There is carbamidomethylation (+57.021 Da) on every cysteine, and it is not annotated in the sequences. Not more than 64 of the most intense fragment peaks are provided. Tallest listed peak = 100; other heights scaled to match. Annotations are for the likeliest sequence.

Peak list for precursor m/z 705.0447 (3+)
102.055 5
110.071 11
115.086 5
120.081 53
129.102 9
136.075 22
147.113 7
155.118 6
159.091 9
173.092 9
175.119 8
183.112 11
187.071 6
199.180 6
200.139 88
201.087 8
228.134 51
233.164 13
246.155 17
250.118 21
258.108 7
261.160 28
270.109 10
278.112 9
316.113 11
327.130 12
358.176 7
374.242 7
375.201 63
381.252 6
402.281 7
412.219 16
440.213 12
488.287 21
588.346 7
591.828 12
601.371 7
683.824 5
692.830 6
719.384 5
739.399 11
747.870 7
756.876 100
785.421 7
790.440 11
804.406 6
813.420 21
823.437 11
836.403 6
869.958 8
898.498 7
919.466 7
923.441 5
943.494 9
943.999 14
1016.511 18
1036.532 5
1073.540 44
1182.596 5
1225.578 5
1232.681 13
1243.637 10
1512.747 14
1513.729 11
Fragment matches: 147.113 y1 +K | 402.281 y3 +VR | 588.346 y5 +GE | 719.384 y6 +M | 919.466 y8 +EA | 1016.511 y9 +P | 1073.540 y10 +G | 1243.637 y12 +GI | 1512.747 y15 +PGD | 756.876 y15++ | 813.420 y16++ +L | 869.958 y17++ +L | 943.494 y18++ +F | 228.134 b2 +NL | 375.201 b3 +F | 488.287 b4 +L | 601.371 b5 +L | 129.102 y1-H2O | 747.870 y15-H2O++ | 804.406 y16-H2O++ | 358.176 b3-NH3 | 200.139 a2 | 173.092 internal EA-CO | 187.071 internal GE | 201.087 internal EA | 233.164 internal LF-CO | 261.160 internal LF | 270.109 internal PGD | 327.130 internal PGDG | 374.242 internal LFL | 381.252 internal LLPG | 440.213 internal PGDGI | 102.055 imm E | 120.081 imm F | 943.999 y18++ M+1
Proposed peptide: NLFLLPGDGIGPEAMGEVRK
Confidence: near certain, 99%
Other candidates: none close
Mods: none | Monoisotopic mass: 2112.1038 Da | Intensity explained: 71% | Cleavages seen: 12 of 19 | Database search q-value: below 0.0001 | Residues whose order the peaks leave open: N1-L2, P6-D8, G9-I10, E13-A14, G16-E17, V18-R19

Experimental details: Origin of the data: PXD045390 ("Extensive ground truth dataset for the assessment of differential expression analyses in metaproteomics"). Enzymatic digestion was performed using trypsin. The measurements used Orbitrap Exploris 480 as the mass spectrometer and HCD for fragmentation.